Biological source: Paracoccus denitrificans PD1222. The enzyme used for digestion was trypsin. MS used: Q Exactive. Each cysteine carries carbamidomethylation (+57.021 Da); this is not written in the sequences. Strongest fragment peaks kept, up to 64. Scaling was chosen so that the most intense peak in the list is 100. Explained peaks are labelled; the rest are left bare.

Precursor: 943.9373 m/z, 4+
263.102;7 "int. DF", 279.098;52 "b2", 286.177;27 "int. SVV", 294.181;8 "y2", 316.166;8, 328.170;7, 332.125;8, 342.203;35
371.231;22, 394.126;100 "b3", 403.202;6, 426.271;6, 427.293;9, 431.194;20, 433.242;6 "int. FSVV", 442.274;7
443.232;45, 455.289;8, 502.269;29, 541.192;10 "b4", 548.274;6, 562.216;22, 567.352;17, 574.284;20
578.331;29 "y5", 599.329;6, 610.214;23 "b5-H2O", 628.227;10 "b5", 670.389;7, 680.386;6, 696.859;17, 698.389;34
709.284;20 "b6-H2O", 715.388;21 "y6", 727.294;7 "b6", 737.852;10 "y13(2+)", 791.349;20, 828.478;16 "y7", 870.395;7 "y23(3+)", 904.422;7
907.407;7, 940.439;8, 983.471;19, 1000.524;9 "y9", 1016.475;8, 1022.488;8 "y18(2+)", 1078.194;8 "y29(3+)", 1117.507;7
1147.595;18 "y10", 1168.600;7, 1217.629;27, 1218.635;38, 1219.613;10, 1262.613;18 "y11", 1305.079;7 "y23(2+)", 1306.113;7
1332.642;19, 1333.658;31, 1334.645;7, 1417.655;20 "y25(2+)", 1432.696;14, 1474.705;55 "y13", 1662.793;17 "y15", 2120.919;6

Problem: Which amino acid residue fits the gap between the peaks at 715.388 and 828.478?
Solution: The peaks are 113.090 apart, matching leucine or isoleucine (L/I) with residue mass 113.084.

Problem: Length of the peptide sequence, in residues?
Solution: Number of residues: 33.

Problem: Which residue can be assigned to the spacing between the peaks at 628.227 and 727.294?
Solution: The step is 99.067; valine (V) has residue mass 99.068 and matches it.

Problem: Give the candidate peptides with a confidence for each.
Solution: DYDFSVVLPQHNEGQPHFSTPDDFGDLHGNLFK
Confidence in the match: 0.99
Alternative assignments: n/a

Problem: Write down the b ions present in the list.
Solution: b2, b3, b4, b5 and b6.